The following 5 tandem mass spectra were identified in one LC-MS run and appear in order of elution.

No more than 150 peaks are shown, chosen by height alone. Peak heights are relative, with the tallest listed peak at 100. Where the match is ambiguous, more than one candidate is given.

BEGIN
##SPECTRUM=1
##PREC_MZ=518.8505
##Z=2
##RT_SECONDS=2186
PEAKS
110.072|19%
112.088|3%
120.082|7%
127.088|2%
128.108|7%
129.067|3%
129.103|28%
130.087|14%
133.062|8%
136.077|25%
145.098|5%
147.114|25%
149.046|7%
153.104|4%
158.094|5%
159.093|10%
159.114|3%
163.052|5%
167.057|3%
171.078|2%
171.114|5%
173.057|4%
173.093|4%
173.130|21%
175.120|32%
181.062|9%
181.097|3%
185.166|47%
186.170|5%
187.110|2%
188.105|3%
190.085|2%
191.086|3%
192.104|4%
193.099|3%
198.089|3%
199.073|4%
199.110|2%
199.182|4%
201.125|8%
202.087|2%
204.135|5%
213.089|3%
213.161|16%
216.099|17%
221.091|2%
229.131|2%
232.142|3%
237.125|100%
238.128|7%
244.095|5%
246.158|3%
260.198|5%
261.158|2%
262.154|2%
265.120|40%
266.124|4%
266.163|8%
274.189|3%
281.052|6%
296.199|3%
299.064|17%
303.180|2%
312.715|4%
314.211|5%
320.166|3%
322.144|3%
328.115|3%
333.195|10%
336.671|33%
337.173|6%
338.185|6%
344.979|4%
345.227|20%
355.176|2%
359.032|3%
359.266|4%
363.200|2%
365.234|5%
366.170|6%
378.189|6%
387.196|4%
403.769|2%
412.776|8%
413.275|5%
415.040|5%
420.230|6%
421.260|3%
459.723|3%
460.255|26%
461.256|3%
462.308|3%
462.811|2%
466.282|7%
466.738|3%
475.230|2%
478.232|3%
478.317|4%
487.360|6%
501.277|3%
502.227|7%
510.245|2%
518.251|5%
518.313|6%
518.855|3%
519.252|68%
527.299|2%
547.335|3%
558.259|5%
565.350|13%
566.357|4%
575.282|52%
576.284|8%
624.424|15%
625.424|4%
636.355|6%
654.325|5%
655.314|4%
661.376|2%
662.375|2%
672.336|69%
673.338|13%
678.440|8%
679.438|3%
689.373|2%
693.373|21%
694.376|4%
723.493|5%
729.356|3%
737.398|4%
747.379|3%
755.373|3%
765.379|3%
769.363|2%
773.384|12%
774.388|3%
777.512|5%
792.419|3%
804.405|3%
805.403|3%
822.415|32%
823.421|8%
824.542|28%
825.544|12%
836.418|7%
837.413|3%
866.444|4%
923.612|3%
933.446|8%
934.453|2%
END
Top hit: LVTVHKVLK
Probability correct: 99%
Modified residues: none
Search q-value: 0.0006
Neutral mass: 1035.686 Da
Assignments: 147.114 -> y1, 260.198 -> y2, 359.266 -> y3, 487.360 -> y4, 624.424 -> y5, 312.715 -> y5 2+, 723.493 -> y6, 824.542 -> y7, 412.776 -> y7 2+, 923.612 -> y8, 462.308 -> y8 2+, 213.161 -> b2, 314.211 -> b3, 678.440 -> b6, 777.512 -> b7, 129.103 -> y1-H2O, 130.087 -> y1-NH3, 403.769 -> y7-H2O 2+, 296.199 -> b3-H2O, 185.166 -> a2, 518.855 -> precursor 2+, 338.185 -> TVH internal, 365.234 -> VHK internal, 466.282 -> TVHK internal, 478.317 -> HKVL internal, 110.072 -> imm H, 186.170 -> a2 M+1, 413.275 -> y7 2+ M+1, 462.811 -> y8 2+ M+1, 625.424 -> y5 M+1, 679.438 -> b6 M+1, 825.544 -> y7 M+1

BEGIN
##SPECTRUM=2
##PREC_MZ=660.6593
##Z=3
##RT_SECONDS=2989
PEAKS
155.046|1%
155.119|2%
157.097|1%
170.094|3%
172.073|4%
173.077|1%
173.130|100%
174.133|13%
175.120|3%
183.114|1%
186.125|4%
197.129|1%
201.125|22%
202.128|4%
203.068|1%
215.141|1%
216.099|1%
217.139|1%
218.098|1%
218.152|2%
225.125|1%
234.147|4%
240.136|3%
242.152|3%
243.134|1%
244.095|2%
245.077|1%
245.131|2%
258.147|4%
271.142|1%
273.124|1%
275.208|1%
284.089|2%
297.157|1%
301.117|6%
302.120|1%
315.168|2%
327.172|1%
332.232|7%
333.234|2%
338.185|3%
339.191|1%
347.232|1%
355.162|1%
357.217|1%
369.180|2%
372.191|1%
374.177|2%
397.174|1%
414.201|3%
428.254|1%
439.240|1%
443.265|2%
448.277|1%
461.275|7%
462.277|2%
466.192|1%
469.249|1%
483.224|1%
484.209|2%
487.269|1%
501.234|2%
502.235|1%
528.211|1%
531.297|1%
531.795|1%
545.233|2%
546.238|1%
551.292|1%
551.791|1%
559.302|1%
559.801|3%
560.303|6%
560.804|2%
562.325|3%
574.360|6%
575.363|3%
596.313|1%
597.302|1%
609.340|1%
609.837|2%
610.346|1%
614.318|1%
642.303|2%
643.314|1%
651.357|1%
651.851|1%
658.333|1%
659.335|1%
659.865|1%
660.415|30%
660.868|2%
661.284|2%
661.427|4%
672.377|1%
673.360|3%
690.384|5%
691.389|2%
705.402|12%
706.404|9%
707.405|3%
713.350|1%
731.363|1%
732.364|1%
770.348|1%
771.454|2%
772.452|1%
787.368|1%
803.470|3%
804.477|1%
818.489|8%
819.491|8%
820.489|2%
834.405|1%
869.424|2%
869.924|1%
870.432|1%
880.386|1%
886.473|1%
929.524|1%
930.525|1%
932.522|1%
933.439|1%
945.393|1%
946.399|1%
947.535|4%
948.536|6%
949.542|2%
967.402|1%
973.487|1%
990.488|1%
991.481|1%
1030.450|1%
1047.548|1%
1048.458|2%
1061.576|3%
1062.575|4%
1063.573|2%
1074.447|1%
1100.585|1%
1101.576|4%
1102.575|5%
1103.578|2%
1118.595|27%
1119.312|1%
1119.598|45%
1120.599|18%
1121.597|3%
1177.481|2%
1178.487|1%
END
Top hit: EKVTSDASDDEIQNTISK
Probability correct: 90%
Modified residues: none
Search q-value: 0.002
Neutral mass: 1978.956 Da
Assignments: 234.147 -> y2, 347.232 -> y3, 448.277 -> y4, 562.325 -> y5, 690.384 -> y6, 803.470 -> y7, 1047.548 -> y9, 258.147 -> b2, 357.217 -> b3, 731.363 -> b7, 1048.458 -> b10, 672.377 -> y6-H2O, 673.360 -> y6-NH3, 240.136 -> b2-H2O, 713.350 -> b7-H2O, 1030.450 -> b10-H2O, 990.488 -> precursor 2+, 691.389 -> y6 M+1, 804.477 -> y7 M+1
Further peaks fit a co-eluting peptide: TVGNEIMIEGKK/2 at m/z 659.86, with 201.125 -> b2, 275.208 -> y2, 332.232 -> y3, 372.191 -> b4, 461.275 -> y4, 501.234 -> b5, 574.360 -> y5, 614.318 -> b6, 705.402 -> y6, 818.489 -> y7, 947.535 -> y8, 1061.576 -> y9, 1118.595 -> y10

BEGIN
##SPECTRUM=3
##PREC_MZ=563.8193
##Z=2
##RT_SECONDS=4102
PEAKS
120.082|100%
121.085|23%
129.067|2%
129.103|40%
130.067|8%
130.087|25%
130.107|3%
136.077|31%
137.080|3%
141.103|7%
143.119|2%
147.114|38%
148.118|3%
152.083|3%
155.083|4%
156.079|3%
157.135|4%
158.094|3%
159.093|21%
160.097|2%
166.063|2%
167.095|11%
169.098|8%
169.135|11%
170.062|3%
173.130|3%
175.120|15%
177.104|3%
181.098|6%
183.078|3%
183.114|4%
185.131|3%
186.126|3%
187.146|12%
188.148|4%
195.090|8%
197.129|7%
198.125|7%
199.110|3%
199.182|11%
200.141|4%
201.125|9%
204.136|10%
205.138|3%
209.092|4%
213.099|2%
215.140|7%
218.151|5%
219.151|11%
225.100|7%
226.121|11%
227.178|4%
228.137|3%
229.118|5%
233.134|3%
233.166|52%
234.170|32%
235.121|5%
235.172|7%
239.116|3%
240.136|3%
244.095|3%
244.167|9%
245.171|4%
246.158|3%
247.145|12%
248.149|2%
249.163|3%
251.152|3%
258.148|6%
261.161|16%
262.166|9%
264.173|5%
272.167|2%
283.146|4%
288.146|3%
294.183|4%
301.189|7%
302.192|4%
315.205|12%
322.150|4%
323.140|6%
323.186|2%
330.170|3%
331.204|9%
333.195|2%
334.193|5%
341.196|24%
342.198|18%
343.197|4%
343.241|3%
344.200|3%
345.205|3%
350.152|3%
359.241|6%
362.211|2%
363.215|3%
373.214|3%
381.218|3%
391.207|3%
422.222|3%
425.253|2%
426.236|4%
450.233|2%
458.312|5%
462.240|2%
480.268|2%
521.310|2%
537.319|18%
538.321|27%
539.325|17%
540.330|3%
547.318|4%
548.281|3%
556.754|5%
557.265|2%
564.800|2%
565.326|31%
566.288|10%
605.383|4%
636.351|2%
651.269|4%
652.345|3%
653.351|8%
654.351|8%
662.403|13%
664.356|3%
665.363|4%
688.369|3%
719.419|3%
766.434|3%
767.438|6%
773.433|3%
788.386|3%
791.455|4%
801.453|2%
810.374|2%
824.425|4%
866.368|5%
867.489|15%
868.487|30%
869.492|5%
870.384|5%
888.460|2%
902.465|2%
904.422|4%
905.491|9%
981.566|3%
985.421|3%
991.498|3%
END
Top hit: FITLDPVHGK
Probability correct: 95%
Modified residues: none
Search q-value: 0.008
Organism: Bombyx mori
Neutral mass: 1125.624 Da
Assignments: 147.114 -> y1, 204.136 -> y2, 341.196 -> y3, 537.319 -> y5, 652.345 -> y6, 261.161 -> b2, 362.211 -> b3, 129.103 -> y1-H2O, 130.087 -> y1-NH3, 186.126 -> y2-H2O, 323.186 -> y3-H2O, 905.491 -> b8-H2O, 233.166 -> a2, 330.170 -> TLD internal, 334.193 -> PVH internal, 120.082 -> imm F, 121.085 -> imm F M+1, 130.107 -> y1-H2O M+1, 148.118 -> y1 M+1, 205.138 -> y2 M+1

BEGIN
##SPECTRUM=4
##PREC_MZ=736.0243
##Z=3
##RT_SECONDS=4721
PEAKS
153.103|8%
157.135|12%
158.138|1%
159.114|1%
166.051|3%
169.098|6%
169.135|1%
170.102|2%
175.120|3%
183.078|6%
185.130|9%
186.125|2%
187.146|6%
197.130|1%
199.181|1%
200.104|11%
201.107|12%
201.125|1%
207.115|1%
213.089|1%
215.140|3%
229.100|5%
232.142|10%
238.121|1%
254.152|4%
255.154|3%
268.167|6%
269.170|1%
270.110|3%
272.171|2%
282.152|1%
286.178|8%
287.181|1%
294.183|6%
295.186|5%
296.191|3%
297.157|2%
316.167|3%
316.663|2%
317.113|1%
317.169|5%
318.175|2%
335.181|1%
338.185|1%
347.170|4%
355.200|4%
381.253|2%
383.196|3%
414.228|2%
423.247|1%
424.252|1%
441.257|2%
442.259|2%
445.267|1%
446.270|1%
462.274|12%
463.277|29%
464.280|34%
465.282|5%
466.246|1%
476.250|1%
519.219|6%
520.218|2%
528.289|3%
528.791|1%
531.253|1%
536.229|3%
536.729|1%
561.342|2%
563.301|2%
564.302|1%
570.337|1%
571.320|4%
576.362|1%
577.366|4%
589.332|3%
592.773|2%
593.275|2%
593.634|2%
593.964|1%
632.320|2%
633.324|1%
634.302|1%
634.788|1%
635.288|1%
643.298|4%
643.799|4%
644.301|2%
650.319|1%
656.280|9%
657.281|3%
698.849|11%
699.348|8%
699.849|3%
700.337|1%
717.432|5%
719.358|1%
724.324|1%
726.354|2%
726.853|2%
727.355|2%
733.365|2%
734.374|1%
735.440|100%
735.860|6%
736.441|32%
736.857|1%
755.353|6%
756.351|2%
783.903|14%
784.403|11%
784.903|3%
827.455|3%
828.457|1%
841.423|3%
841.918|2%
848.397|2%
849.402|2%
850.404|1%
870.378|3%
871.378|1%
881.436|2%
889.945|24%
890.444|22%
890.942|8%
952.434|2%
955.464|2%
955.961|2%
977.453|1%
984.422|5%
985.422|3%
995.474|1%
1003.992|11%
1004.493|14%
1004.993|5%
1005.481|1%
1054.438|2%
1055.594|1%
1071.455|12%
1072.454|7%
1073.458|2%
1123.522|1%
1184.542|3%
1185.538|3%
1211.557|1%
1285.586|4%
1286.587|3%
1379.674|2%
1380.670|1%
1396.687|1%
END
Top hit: AQPMPDGLPEDIDEGRVNPR
Probability correct: 99%
Modified residues: none
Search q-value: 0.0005
Neutral mass: 2205.051 Da
Assignments: 175.120 -> y1, 272.171 -> y2, 827.455 -> y7, 414.228 -> y7 2+, 528.289 -> y9 2+, 650.319 -> y11 2+, 1396.687 -> y12, 698.849 -> y12 2+, 783.903 -> y14 2+, 841.423 -> y15 2+, 889.945 -> y16 2+, 955.464 -> y17 2+, 1003.992 -> y18 2+, 200.104 -> b2, 297.157 -> b3, 1379.674 -> y12-NH3, 881.436 -> y16-NH3 2+, 995.474 -> y18-NH3 2+, 183.078 -> b2-NH3, 268.167 -> GLP internal, 270.110 -> PDG internal, 383.196 -> PDGL internal, 269.170 -> GLP internal M+1, 528.791 -> y9 2+ M+1, 699.348 -> y12 2+ M+1, 699.849 -> y12 2+ M+2, 784.403 -> y14 2+ M+1, 784.903 -> y14 2+ M+2, 828.457 -> y7 M+1, 841.918 -> y15 2+ M+1, 890.444 -> y16 2+ M+1, 890.942 -> y16 2+ M+2, 955.961 -> y17 2+ M+1, 1004.493 -> y18 2+ M+1, 1004.993 -> y18 2+ M+2, 1380.670 -> y12-NH3 M+1

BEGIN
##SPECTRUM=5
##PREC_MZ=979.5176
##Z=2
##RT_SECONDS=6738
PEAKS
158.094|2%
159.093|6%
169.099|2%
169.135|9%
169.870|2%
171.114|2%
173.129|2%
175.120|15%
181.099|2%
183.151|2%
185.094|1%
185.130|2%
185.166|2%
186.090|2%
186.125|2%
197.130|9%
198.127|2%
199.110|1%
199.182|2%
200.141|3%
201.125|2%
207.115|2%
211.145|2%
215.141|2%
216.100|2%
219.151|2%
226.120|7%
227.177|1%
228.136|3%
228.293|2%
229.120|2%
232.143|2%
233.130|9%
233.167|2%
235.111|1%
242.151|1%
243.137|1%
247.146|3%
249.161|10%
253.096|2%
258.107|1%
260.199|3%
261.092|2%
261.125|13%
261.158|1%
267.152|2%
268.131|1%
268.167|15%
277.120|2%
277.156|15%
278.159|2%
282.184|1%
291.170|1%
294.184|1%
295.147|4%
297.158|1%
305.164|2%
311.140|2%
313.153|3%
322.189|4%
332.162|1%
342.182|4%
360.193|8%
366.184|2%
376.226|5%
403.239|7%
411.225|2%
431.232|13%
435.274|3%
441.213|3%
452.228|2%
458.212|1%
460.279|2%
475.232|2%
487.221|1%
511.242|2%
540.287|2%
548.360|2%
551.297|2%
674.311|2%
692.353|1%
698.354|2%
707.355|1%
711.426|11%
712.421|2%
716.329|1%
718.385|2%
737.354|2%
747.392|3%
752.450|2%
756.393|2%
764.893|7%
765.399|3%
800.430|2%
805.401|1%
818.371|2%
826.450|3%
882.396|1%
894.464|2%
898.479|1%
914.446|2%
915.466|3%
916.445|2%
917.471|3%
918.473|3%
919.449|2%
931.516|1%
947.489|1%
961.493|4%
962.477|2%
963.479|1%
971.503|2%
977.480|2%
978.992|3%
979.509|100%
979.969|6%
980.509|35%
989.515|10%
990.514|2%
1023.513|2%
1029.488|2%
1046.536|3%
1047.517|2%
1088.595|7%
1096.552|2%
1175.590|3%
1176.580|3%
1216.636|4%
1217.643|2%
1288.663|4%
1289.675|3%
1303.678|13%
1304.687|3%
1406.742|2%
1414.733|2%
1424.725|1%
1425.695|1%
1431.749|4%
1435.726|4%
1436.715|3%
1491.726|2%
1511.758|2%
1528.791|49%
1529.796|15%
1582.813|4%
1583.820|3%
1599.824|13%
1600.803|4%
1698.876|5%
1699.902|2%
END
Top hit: YLVFFLEDDDKLAEIK
Probability correct: 90%
Modified residues: none
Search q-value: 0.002
Organism: Bombyx mori
Neutral mass: 1957.021 Da
Assignments: 260.199 -> y2, 460.279 -> y4, 931.516 -> y8, 1046.536 -> y9, 1175.590 -> y10, 1288.663 -> y11, 1435.726 -> y12, 718.385 -> y12 2+, 1582.813 -> y13, 277.156 -> b2, 376.226 -> b3, 894.464 -> b7-H2O, 249.161 -> a2, 278.159 -> b2 M+1, 1289.675 -> y11 M+1, 1583.820 -> y13 M+1

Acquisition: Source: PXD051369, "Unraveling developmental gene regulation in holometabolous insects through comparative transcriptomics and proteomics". Taxonomy: Bombyx mori. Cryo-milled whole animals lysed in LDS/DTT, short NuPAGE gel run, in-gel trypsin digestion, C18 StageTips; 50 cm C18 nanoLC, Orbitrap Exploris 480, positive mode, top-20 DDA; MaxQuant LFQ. Conditions of this sample: material: whole animal; time: egg, freshly laid (white); stage: egg. Cleavage enzyme: trypsin. Instrument = Orbitrap Exploris 480; fragmentation = HCD.